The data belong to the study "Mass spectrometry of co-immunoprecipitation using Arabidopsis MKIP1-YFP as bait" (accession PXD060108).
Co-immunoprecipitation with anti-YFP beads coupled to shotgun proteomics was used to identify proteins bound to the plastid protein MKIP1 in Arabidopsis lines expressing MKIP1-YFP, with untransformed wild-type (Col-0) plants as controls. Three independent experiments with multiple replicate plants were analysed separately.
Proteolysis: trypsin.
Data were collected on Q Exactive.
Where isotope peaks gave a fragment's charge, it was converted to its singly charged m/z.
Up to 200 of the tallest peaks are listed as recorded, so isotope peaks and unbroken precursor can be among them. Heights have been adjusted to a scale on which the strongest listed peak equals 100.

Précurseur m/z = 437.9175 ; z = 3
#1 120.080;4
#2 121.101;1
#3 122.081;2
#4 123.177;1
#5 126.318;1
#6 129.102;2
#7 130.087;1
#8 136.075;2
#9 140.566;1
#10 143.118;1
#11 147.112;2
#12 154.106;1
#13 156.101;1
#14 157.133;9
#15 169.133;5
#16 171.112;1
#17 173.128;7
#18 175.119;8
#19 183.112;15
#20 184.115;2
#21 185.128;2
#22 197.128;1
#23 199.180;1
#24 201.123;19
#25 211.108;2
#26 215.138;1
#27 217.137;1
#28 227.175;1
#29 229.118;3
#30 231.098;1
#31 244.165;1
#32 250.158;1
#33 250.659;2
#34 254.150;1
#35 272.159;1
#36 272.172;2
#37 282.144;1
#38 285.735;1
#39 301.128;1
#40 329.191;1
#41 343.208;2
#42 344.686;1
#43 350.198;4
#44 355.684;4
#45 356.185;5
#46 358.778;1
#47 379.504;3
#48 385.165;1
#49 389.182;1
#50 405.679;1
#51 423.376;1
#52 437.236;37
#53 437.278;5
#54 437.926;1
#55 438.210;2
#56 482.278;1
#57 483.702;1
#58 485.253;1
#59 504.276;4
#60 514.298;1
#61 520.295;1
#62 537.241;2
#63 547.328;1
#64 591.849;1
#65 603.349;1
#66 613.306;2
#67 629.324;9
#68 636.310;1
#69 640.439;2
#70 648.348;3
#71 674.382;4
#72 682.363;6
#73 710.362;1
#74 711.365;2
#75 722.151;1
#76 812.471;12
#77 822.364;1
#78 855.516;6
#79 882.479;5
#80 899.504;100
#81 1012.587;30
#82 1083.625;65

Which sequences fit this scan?
EVAISLAERPAR (99%)

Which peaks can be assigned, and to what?
175.119 = y1 | 343.208 = y3 | 250.158 = y4^2 | 350.198 = y6^2 | 812.471 = y7 | 899.504 = y8 | 1012.587 = y9 | 1083.625 = y10 | 591.849 = y11^2 | 229.118 = b2 | 482.278 = y4-NH3 | 682.363 = y6-NH3 | 882.479 = y8-NH3 | 211.108 = b2-H2O | 282.144 = b3-H2O | 201.123 = a2 | 272.159 = a3 | 143.118 = int(VA-CO) | 157.133 = int(AI-CO) | 171.112 = int(VA) | 185.128 = int(AI)

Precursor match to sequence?
Expected m/z 437.9175; deviation 0.0 ppm.

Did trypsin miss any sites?
It has none.

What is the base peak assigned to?
The identity of the m/z 899.504 peak is y8: the last 8 residues (SLAERPAR), charge 1+.